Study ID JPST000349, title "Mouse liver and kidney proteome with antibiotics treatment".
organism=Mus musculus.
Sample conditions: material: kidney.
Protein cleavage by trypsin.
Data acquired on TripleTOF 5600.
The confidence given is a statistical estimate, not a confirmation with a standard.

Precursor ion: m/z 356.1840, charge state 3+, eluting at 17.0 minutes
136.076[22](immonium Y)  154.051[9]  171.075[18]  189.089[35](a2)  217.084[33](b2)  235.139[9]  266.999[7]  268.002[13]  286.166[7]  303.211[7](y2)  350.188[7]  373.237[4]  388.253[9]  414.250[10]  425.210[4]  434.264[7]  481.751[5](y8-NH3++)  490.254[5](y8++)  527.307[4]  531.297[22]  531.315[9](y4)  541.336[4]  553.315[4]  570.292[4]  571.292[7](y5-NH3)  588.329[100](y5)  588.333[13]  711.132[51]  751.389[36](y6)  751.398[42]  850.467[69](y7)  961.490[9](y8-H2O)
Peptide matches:
* SEVYGPMKR [near certain, 99%]
Calculated monoisotopic mass: 1065.5277 Da
Precursor error: +2.3 ppm
Cleavages seen: 6 of 8
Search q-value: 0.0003
Residues whose order the peaks leave open: P6-M7, K8-R9